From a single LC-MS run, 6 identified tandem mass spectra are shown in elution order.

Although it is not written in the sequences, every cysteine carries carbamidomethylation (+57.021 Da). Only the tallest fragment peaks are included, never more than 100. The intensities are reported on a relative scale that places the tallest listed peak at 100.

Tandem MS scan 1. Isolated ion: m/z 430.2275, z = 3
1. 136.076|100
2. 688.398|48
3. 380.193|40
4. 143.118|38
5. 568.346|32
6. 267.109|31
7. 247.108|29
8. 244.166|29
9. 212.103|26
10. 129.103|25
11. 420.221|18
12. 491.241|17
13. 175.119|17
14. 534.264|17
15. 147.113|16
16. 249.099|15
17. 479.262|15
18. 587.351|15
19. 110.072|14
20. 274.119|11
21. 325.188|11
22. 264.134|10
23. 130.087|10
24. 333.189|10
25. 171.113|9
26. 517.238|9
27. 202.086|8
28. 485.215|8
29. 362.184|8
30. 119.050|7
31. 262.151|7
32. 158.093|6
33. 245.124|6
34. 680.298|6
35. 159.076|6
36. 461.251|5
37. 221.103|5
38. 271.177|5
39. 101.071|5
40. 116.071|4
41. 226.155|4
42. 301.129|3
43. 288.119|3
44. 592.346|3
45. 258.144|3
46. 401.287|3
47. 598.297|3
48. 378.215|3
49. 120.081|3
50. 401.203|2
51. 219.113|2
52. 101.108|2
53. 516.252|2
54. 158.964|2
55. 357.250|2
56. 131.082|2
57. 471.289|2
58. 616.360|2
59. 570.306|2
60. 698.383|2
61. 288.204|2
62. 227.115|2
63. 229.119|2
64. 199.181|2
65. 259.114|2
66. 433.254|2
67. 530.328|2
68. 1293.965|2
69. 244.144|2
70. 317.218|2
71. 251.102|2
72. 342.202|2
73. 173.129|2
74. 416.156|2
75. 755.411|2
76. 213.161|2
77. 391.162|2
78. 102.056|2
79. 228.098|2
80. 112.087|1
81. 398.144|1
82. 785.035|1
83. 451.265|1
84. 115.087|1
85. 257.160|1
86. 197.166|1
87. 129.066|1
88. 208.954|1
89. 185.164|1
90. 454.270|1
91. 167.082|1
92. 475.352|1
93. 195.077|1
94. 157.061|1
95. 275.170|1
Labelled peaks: 175.119 y1 +R | 262.151 y2 +S | 333.189 y3 +A | 420.221 y4 +S | 534.264 y5 +N | 267.109 b2 +EH | 380.193 b3 +I | 479.262 b4 +V | 592.346 b5 +I | 755.411 b6 +Y | 158.093 y1-17 | 244.144 y2-18 | 245.124 y2-17 | 516.252 y5-18 | 517.238 y5-17 | 680.298 y6-17 | 249.099 b2-18 | 362.184 b3-18 | 461.251 b4-18 | 102.056 a1 | 451.265 a4 | 131.082 internal-SA-28 | 159.076 internal-SA | 185.164 internal-IV-28 | 213.161 internal-IV | 110.072 immonium H | 112.087 immonium R-17 | 136.076 immonium Y
Sequence: EHIVIYNSASR
Match probability: 99%
Other possibilities: none
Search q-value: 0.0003; Protein match: Sigma factor regulatory protein (TPE_0742, S5ZYR4); Observed mass: 1287.661 Da
Apparently also in the isolation window: AVTGEIIR, 2+, precursor 429.76. Ions: 171.113 b2 | 288.204 y2 | 401.287 y3 | 530.328 y4 | 587.351 y5 | 688.398 y6

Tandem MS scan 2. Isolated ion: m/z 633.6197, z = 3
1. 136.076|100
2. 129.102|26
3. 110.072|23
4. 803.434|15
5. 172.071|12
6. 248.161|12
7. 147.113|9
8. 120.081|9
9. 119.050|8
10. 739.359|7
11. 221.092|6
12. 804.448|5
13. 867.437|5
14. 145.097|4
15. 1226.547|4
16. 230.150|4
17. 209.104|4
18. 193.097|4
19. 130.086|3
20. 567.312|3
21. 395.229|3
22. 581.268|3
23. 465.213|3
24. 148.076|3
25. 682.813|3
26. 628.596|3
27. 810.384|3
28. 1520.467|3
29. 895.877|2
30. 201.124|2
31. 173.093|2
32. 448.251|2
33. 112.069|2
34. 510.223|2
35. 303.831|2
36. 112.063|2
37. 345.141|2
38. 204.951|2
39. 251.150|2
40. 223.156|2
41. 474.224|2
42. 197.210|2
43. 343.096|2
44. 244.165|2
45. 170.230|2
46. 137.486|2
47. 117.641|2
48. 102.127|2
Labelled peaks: 147.113 y1 +K | 248.161 y2 +T | 395.229 y3 +F | 567.312 y5 +TA | 739.359 y7 +GD | 1226.547 y12 | 221.092 b2 +YG | 129.102 y1-18 | 130.086 y1-17 | 230.150 y2-18 | 448.251 y4-18 | 193.097 a2 | 145.097 internal-TA-28 | 173.093 internal-TA | 209.104 internal-HA | 223.156 internal-IH-28 | 251.150 internal-IH | 345.141 internal-DTAG | 110.072 immonium H | 120.081 immonium F | 136.076 immonium Y
Sequence: YGSDIHAEDTAGDTAFTK
Match probability: 90%
Other possibilities: none
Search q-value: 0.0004; Protein match: Ankyrin repeat-containing protein (TPE_0240, S6A2J8); Observed mass: 1897.837 Da

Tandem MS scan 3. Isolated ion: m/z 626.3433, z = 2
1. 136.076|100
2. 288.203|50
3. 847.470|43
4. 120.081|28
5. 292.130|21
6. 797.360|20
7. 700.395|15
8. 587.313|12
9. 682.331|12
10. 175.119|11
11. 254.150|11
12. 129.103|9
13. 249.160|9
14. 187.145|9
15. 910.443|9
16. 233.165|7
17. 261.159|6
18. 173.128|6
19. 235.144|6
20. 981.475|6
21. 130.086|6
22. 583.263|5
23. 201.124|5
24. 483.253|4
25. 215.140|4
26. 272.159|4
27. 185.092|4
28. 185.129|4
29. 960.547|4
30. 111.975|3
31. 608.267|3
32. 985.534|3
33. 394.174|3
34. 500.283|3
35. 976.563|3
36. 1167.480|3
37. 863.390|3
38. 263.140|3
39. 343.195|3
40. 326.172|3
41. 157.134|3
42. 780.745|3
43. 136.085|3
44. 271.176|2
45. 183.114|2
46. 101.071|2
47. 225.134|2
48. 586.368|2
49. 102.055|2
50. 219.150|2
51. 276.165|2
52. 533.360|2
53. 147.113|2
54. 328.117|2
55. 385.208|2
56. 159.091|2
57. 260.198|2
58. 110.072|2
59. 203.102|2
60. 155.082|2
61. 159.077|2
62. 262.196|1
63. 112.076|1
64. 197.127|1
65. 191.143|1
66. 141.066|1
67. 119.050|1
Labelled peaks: 175.119 y1 +R | 288.203 y2 +I | 500.283 y4 +PD | 587.313 y5 +S | 700.395 y6 +I | 847.470 y7 +F | 960.547 y8 +I | 292.130 b3 +AGY | 271.176 y2-17 | 483.253 y4-17 | 101.071 a2 | 173.128 internal-IS-28 | 183.114 internal-IS-18 | 185.092 internal-SP | 201.124 internal-IS | 233.165 internal-IF-28 | 261.159 internal-IF | 326.172 internal-PDI | 120.081 immonium F | 136.076 immonium Y
Sequence: AGYIFISPDIR
Match probability: 99%
Other possibilities: none
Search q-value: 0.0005; Protein match: Polysaccharide deacetylase (TPE_0306, S5ZJS2); Observed mass: 1250.672 Da
Apparently also in the isolation window: ASLALDVFCTR, 2+, precursor 626.82. Ions: 159.077 b2 | 272.159 b3 | 276.165 y2 | 343.195 b4 | 583.263 y4 | 682.331 y5 | 797.360 y6 | 910.443 y7

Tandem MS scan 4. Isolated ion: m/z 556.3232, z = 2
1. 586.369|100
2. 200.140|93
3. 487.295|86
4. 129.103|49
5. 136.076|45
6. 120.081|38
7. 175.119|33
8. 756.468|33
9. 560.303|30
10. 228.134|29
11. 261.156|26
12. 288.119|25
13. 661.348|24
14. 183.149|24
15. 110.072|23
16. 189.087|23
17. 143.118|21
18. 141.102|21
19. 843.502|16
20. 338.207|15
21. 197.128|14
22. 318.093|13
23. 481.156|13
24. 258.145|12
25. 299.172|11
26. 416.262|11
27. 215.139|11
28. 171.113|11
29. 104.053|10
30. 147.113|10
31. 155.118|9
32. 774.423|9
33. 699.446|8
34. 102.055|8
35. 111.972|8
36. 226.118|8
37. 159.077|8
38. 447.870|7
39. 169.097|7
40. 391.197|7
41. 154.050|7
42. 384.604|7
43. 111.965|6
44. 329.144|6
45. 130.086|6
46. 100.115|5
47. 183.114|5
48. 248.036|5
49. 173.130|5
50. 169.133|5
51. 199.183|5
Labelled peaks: 147.113 y1 +K | 261.156 y2 +N | 560.303 y5 +GEI | 661.348 y6 +T | 338.207 b3 +(pyro)-QIL | 129.103 y1-18 | 130.086 y1-17 | 197.128 a2 | 102.055 immonium E
Sequence: (pyro)-QILLTGEINK
Match probability: 90%
Other possibilities: none
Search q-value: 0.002; Protein match: ATP-dependent Clp protease proteolytic subunit (clpP, S5ZWH4); Observed mass: 1110.632 Da

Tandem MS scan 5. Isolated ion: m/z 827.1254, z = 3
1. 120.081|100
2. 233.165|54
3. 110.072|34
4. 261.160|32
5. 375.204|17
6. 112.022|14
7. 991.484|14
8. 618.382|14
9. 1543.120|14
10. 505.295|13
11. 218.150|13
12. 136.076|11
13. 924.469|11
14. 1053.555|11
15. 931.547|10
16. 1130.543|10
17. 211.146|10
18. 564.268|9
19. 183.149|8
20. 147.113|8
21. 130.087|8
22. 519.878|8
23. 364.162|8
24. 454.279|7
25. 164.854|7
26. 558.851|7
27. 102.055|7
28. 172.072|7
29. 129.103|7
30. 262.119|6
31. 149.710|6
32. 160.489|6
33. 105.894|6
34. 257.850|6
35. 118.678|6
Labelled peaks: 147.113 y1 +K | 218.150 y2 +A | 505.295 y5 +SSL | 618.382 y6 +I | 931.547 y9 +AEL | 261.160 b2 +IF | 375.204 b3 +N | 129.103 y1-18 | 130.087 y1-17 | 233.165 a2 | 172.072 internal-GN | 262.119 internal-FN | 364.162 internal-PEH | 102.055 immonium E | 110.072 immonium H | 120.081 immonium F
Sequence: IFNVSPEHIIVGNGAAELISSLAK
Match probability: 90%
Other possibilities: none
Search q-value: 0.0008; Protein match: Aminotransferase (TPE_1960, S6A8U4); Observed mass: 2478.354 Da

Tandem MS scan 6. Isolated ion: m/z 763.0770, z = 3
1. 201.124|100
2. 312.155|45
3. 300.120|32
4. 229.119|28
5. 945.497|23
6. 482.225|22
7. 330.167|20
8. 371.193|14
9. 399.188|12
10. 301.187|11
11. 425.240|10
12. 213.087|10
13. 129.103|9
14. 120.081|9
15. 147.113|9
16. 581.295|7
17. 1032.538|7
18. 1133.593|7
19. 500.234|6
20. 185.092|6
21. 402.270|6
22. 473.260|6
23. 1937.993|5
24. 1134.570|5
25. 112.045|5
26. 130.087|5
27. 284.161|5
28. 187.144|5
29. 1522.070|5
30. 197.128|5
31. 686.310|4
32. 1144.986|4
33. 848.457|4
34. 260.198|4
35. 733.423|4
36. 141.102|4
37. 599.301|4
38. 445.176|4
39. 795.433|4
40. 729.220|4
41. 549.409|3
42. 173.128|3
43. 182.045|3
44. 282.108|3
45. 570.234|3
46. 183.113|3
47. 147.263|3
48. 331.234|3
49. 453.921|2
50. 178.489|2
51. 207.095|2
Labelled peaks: 147.113 y1 +K | 260.198 y2 +I | 331.234 y3 +A | 402.270 y4 +A | 733.423 y7 +MTV | 848.457 y8 +D | 945.497 y9 +P | 473.260 y9^2 | 1032.538 y10 +S | 1133.593 y11 +T | 229.119 b2 +DI | 330.167 b3 +T | 129.103 y1-18 | 130.087 y1-17 | 312.155 b3-18 | 425.240 b4-18 | 201.124 a2 | 185.092 internal-PS | 213.087 internal-PD | 282.108 internal-PSD-18 | 300.120 internal-PSD | 399.188 internal-PSDV | 445.176 internal-PDMT | 500.234 internal-PSDVT | 599.301 internal-PSDVTV
Sequence: DITLPSDVTVLTSPDMTVAAIK
Match probability: 99%
Other possibilities: none
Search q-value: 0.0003; Protein match: Large ribosomal subunit protein bL25 (rplY, S6A8L3); Observed mass: 2286.209 Da

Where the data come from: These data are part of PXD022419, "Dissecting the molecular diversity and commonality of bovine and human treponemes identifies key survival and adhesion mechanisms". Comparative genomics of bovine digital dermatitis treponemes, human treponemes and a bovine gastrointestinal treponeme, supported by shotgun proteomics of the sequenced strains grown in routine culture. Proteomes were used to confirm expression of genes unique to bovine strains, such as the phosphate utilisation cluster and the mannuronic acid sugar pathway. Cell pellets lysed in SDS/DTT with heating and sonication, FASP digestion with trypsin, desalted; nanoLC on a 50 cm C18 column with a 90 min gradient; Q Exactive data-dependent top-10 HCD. The digesting enzyme was trypsin. Data acquired on Q Exactive.